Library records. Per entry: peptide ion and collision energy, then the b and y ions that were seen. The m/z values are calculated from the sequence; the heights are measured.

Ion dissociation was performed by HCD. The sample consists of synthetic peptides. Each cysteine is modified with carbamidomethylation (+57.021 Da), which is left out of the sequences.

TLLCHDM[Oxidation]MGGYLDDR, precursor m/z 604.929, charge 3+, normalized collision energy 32
175.119/41 [y1]  215.139/70 [b2]  259.632/2 [y4^2+]  290.146/91 [y2]  328.223/4 [b3]
341.164/3 [y5^2+]  370.673/3 [b6^2+]  405.173/32 [y3]  444.191/7 [b7^2+]  463.705/2 [y8^2+]
509.711/1 [b8^2+]  518.257/41 [y4]  566.733/2 [b10^2+]  625.313/2 [b5]  663.266/64 [y11^2+]
681.320/15 [y5]  738.342/42 [y6]  740.340/8 [b6]  743.281/47 [y12^2+]  795.363/74 [y7]
799.823/100 [y13^2+]  856.365/14 [y14^2+]  887.375/12 [b7]  926.404/27 [y8]  1018.415/3 [b8]
1073.439/10 [y9]  1132.458/7 [b10]  1188.466/16 [y10]  1295.522/2 [b11]  1325.525/6 [y11]

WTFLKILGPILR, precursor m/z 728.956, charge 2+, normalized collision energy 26
175.119/36 [y1]  288.134/18 [b2]  435.203/24 [b3]  498.340/20 [y4]  548.287/38 [b4]
555.361/92 [y5]  585.392/78 [y10^2+]  668.445/91 [y6]  781.529/100 [y7]  789.466/38 [b6]
902.550/44 [b7]  909.624/56 [y8]  1169.777/18 [y10]

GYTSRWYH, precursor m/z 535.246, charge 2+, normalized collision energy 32
156.077/100 [y1]  221.092/13 [b2]  319.140/9 [y2]  322.140/3 [b3]  374.680/2 [y5^2+]
425.204/19 [y6^2+]  505.219/4 [y3]  506.735/12 [y7^2+]  565.273/22 [b5]  661.320/4 [y4]
748.353/25 [y5]  751.352/21 [b6]  849.400/61 [y6]  914.416/51 [b7]

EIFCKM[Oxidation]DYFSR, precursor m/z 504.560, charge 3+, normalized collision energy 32
175.119/19 [y1]  205.113/3 [y3^2+]  243.134/11 [b2]  262.151/35 [y2]  286.645/2 [y4^2+]
409.219/100 [y3]  417.676/5 [y6^2+]  481.724/40 [y7^2+]  561.739/68 [y8^2+]  572.283/46 [y4]
635.273/49 [y9^2+]  687.310/35 [y5]  691.815/2 [y10^2+]  834.345/23 [y6]  962.440/12 [y7]
1122.471/1 [y8]

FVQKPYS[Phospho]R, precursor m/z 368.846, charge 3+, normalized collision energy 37
175.119/100 [y1]  247.144/14 [b2]  301.620/6 [y4^2+]  602.233/10 [y4]